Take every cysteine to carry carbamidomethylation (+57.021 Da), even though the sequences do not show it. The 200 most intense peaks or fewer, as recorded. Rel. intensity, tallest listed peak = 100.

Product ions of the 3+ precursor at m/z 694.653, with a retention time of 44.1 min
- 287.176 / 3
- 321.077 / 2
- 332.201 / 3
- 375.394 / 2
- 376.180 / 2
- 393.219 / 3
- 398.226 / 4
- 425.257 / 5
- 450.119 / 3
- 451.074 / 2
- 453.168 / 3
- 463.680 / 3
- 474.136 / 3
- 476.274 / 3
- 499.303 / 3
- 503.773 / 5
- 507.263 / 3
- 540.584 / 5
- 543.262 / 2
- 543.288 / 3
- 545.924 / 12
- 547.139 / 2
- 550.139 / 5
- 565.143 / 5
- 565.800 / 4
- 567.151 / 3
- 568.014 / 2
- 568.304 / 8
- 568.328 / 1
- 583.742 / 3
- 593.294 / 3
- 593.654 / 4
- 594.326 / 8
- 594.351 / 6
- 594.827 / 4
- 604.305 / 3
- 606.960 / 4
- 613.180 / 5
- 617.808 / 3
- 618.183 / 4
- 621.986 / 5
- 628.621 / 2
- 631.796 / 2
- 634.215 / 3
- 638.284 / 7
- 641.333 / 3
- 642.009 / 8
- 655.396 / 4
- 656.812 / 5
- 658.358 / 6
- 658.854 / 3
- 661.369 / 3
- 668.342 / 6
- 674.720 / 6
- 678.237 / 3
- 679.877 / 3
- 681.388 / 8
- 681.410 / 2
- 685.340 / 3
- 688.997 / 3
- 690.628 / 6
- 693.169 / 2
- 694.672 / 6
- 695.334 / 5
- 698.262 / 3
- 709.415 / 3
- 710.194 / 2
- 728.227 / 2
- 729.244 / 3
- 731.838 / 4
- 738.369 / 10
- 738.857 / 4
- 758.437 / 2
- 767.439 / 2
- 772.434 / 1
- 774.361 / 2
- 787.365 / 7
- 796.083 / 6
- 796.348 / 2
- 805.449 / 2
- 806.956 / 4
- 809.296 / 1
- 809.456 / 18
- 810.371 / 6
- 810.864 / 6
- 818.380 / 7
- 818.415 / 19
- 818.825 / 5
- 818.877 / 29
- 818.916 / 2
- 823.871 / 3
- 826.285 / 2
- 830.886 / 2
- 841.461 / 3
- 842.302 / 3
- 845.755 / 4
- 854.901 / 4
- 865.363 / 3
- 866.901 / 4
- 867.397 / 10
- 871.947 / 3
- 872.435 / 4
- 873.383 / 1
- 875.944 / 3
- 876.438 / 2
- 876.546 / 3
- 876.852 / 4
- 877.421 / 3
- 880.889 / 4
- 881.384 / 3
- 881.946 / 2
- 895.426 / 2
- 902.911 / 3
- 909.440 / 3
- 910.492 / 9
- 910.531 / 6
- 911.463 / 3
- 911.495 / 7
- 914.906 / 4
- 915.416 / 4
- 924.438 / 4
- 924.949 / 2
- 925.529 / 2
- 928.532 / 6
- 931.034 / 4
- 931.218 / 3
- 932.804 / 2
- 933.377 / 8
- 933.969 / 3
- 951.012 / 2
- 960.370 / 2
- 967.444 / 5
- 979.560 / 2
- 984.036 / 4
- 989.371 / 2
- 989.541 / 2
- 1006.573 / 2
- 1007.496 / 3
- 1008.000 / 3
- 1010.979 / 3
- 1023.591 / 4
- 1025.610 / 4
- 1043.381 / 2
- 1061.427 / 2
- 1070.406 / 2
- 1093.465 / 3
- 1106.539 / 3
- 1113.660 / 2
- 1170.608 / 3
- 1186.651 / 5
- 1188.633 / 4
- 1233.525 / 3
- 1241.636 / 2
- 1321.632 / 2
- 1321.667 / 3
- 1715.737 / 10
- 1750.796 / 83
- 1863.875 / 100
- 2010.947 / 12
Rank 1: AFLDCCEYITQLRQQH
Estimated probability: 99%
PTMs: only the fixed ones; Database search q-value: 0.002; Protein: Complement C3 (C3, Q2UVX4); Protein positions: 721-736; Taxon: Bos taurus; Specificity: one end was not made by the enzyme; Order not shown by the fragments: R13-H16
Peak assignments: y4 568.304, y5 681.388, y6 809.456, y7 910.492, y8 1023.591, y9 1186.651, y10^2+ 658.358, y11^2+ 738.369, y12^2+ 818.380, y13 1750.796, y14 1863.875, y15 2010.947, b3 332.201, y13-H2O^2+ 866.901, prec-NH3^3+ 688.997, int. CCE 450.119, int. TQLR 499.303, int. DCCE 565.143, int. CCEY 613.180, y10^2+ isotope 658.854, y7 isotope 911.495

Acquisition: Sample species: Arabidopsis thaliana. Sample conditions: material: seedlings; time: 10 days; extract: anti-GFP immunoprecipitation. Digestion of the proteins employed trypsin. Fragmentation by CID; spectra measured on timsTOF Pro.